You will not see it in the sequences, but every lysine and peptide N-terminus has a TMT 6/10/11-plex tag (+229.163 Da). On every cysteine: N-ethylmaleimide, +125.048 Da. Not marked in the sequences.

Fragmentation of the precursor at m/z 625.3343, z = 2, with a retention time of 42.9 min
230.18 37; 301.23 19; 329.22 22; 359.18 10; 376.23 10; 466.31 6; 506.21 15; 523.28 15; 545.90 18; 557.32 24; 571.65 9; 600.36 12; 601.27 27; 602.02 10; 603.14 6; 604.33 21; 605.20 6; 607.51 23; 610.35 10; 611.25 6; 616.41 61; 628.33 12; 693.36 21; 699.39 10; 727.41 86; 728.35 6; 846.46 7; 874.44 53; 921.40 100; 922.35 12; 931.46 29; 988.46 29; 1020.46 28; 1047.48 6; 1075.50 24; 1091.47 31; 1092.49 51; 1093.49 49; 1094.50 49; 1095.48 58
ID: VCAVFGGSR
Confidence: 0.99
Competing matches: nothing close
Mods: only the fixed ones
Chemical formula: C52[13C]4H89N14[15N]O15S
Share of listed intensity explained: 60%
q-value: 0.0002
Source protein: 3-oxoacyl-[acyl-carrier-protein] reductase (Cbr4, Q91VT4)
Ions assigned: y4 = 376.23, y5 = 523.28, y7 = 693.36, y8 = 921.40, b1 = 329.22, b2 = 557.32, b3 = 628.33, b4 = 727.41, b5 = 874.44, b6 = 931.46, b7 = 988.46, b8 = 1075.50, y4-NH3 = 359.18, y5-NH3 = 506.21, y6-H2O = 604.33, b3-H2O = 610.35, a1 = 301.23, a3 = 600.36, a4 = 699.39, a5 = 846.46, a8 = 1047.48, parent-H2O++ = 616.41, b4 iso1 = 728.35, y8 iso1 = 922.35

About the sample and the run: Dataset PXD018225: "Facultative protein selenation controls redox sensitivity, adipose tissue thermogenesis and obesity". The sample derives from Mus musculus. The peptides come from proteins digested with trypsin. Acquired on LTQ Orbitrap Velos with CID. MS2 resolution: low (0.5 m/z tolerance).